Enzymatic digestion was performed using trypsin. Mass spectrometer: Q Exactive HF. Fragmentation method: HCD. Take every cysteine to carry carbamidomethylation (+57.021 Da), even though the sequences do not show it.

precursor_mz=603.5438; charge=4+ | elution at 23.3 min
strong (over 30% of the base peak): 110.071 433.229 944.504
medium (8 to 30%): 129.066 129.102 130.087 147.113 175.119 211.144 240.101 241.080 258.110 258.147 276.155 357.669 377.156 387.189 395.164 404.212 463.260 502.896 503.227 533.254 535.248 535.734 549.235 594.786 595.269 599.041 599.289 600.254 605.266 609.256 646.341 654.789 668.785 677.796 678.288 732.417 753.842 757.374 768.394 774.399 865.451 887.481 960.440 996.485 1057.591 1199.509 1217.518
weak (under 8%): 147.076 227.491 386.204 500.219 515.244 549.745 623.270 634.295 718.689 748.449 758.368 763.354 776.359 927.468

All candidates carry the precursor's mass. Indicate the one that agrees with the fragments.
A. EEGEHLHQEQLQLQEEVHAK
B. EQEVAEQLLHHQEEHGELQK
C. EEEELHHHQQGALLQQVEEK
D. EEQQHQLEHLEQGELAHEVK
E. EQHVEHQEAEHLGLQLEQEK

The answer is E. The number of matched b and y ions is 3 for A, 3 for B, 4 for C, 1 for D and 16 for E.

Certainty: confident, 99%
Marked peaks: {"110.071": "immonium H", "129.102": "y1-H2O", "130.087": "y1-NH3", "147.113": "y1", "240.101": "b2-H2O", "241.080": "b2-NH3", "258.110": "b2", "258.147": "y2-H2O", "276.155": "y2", "377.156": "b3-H2O", "386.204": "y3-H2O", "387.189": "y3-NH3", "395.164": "b3", "404.212": "y3", "500.219": "b8-H2O++", "515.244": "y4-H2O", "533.254": "y4", "535.734": "b9-H2O++", "599.041": "precursor-H2O++++", "599.289": "precursor-NH3++++", "600.254": "b10-H2O++", "605.266": "b5-H2O", "609.256": "b10++", "623.270": "b5", "646.341": "y5", "668.785": "b11-H2O++", "677.796": "b11++", "718.689": "y18+++", "753.842": "b13-H2O++", "757.374": "y6-NH3", "774.399": "y6", "887.481": "y7", "927.468": "y8-NH3", "944.504": "y8", "1057.591": "y9", "1199.509": "b10-H2O", "1217.518": "b10"}